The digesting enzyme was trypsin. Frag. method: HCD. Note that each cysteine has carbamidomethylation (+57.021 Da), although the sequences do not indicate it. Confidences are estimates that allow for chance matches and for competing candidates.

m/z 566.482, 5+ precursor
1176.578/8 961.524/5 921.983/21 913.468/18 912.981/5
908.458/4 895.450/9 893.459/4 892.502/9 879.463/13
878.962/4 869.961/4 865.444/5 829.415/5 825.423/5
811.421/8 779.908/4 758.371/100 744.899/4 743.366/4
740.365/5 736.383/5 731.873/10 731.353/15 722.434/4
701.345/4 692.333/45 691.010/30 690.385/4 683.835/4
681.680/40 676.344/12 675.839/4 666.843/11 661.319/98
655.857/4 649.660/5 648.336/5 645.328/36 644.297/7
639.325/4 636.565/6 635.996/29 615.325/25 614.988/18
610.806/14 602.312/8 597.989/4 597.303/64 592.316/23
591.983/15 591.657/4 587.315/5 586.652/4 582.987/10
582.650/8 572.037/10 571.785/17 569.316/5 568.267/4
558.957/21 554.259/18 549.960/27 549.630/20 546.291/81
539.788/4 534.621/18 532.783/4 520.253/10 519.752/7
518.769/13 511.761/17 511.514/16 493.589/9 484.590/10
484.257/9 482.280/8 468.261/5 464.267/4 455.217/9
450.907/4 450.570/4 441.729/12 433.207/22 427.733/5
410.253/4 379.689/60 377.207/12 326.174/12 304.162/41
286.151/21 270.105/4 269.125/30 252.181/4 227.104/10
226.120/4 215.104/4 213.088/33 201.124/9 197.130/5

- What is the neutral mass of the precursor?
  Result 2827.374 Da; calc: (m/z − 1.00728) × 5.

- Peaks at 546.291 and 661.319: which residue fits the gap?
  Between the peaks lies a gap of 115.028, matching aspartate (D), for which the residue mass is 115.027.

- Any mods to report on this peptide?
  None.

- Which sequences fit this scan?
  ERPVDREPVDREPVVCHPDLEER
ID confidence: very strong, 99%

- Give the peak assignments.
  PV internal	197.13
PD internal	213.09
VD internal	215.10
EP internal	227.10
b_2-NH3	269.13
b_2	286.15
y_2	304.16
EPV internal	326.17
b_6++	377.21
y_6++	379.69
y_3	433.21
b_7++	441.73
b_11+++	450.57
b_11+++ iso1	450.91
PDLE internal	455.22
b_4-H2O	464.27
RPVD internal	468.26
b_4	482.28
b_12+++	493.59
b_9++	539.79
y_4	546.29
b_14+++	558.96
b_15+++	591.98
b_15+++ iso1	592.32
b_5	597.30
y_5-NH3	644.30
b_16+++	645.33
y_16+++	649.66
y_5	661.32
b_11-NH3++	666.84
y_11++	675.84
b_17+++	691.01
b_12-NH3++	731.35
b_6-NH3	736.38
y_6-H2O	740.37
y_6	758.37
b_14-NH3++	829.42
b_15-NH3++	878.96
b_10-NH3	1176.58

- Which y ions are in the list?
  y2, y3, y4, y5, y6, y11 and y16.